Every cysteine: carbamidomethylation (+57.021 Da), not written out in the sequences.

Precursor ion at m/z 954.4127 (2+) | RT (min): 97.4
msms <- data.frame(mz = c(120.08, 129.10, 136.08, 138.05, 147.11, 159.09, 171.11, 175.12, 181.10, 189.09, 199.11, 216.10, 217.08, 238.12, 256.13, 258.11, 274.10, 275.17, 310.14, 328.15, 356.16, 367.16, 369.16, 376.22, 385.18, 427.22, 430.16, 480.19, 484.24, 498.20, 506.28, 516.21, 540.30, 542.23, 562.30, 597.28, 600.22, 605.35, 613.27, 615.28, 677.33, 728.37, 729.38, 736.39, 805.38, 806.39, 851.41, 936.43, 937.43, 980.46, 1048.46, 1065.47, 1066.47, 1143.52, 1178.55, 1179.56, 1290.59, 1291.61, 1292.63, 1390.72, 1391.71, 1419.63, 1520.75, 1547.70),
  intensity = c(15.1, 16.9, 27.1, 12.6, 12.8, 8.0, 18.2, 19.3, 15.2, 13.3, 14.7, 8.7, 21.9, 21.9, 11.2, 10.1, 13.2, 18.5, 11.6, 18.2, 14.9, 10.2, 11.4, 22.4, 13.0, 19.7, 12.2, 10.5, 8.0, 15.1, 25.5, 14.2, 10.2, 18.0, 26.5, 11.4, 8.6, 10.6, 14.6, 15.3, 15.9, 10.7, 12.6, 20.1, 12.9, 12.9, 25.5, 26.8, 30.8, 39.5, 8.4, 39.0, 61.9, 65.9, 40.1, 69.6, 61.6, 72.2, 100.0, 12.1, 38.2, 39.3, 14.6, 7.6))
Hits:
1. SEGSQEFYEDMVSMLR, probability 99%
Precursor mass error: +1.6 ppm | Cleavages seen: 12 of 15 | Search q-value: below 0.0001 | Measured neutral mass: 1906.811 Da
Peak annotations:
ion	m/z
y9	1143.52
y10	1290.59
y8	980.46
y11	1419.63
imm(Y)	136.08
y4	506.28
y7	851.41
b2	217.08
y6	736.39
y1	175.12
imm(F)	120.08
a2	189.09
b3	274.10
y5	605.35
b6-H2O	600.22
y12	1547.70

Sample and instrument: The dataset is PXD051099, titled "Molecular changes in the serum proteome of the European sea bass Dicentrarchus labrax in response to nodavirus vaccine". This sample is of Dicentrarchus labrax origin. Recorded for this sample: material: blood serum. Protein cleavage by trypsin. What were the spectra measured on? Orbitrap Exploris 480.